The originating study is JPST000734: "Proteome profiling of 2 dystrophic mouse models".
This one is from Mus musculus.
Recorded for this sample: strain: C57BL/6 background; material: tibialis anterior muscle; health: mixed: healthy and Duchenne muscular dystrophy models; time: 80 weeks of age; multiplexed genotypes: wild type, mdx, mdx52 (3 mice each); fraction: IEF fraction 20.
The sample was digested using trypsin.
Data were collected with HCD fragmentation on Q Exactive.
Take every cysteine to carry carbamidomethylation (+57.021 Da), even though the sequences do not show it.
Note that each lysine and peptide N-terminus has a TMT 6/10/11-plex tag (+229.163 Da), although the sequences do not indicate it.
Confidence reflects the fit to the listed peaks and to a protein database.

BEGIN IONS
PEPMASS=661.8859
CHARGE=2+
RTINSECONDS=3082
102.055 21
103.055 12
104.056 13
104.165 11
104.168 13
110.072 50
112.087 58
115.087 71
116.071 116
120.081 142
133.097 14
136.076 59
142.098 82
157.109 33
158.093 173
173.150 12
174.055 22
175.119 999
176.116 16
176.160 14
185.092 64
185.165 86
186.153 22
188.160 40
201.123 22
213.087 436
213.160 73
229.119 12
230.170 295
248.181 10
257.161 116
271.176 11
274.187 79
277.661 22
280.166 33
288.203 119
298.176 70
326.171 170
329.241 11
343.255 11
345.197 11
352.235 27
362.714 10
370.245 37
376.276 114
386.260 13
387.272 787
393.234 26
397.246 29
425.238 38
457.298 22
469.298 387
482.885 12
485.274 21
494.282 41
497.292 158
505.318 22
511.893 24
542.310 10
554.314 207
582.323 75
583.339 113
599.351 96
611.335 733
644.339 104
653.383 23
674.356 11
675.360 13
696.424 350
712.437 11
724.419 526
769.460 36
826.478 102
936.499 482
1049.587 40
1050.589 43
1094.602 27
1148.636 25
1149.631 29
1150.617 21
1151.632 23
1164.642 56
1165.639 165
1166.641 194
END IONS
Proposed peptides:
- D[-18.0106]GLGGLPDIVR 0.55
- something else 0.45
Assigned peaks: immonium R-NH3 (112.087), y1-H2O (157.109), y1-NH3 (158.093), y1 (175.119), internal PD-CO (185.092), internal IV-CO (185.165), internal DI-CO (201.123), internal PD (213.087), internal IV (213.160), internal DI (229.119), intact tag (230.170), y2-NH3 (257.161), y2 (274.187), internal LPD (326.171), y3-NH3 (370.245), y3 (387.272), internal PDIV (425.238), a3 (469.298), y4-NH3 (485.274), b3 (497.292), b4 (554.314), y5-NH3 (582.323), a5 (583.339), y5 (599.351), b5 (611.335), a6 (696.424), y6 (712.437), b6 (724.419), y7 (769.460), y8 (826.478), b8 (936.499), b9 (1049.587), b9 iso1 (1050.589)